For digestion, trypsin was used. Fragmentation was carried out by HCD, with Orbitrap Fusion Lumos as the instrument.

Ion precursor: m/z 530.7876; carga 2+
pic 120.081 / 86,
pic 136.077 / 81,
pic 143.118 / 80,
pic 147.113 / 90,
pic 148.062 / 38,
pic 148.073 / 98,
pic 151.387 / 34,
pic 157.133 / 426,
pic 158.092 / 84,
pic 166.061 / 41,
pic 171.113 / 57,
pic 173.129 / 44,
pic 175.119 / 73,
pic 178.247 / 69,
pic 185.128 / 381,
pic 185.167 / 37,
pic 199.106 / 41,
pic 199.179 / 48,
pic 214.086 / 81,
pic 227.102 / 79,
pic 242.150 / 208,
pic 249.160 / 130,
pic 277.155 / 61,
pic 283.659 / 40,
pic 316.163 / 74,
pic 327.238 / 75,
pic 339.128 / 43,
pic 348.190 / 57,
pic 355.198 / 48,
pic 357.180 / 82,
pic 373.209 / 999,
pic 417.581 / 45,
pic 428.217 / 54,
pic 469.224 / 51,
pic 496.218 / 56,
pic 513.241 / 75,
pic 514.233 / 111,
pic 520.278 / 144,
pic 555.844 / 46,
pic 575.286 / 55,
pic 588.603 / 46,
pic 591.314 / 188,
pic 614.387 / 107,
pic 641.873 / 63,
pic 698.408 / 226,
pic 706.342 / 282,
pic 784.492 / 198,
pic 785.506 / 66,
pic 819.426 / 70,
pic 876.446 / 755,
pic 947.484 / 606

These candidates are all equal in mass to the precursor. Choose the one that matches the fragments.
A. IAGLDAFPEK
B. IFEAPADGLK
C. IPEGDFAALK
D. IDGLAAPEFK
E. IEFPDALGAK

A: IAGLDAFPEK. b and y ion matches: 10 for A, 2 for B, 2 for C, 4 for D and 2 for E.

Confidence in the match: 99%
Assignments: [(120.081, "Imm-F"), (143.118, "internal GL-CO"), (147.113, "y1+"), (157.133, "a2+"), (171.113, "internal GL"), (185.128, "b2+"), (199.106, "internal PE-CO"), (227.102, "internal PE"), (242.150, "b3+"), (355.198, "y3-H2O+"), (373.209, "y3+"), (520.278, "y4+"), (591.314, "y5+"), (706.342, "y6+"), (819.426, "y7+"), (876.446, "y8+"), (947.484, "y9+")]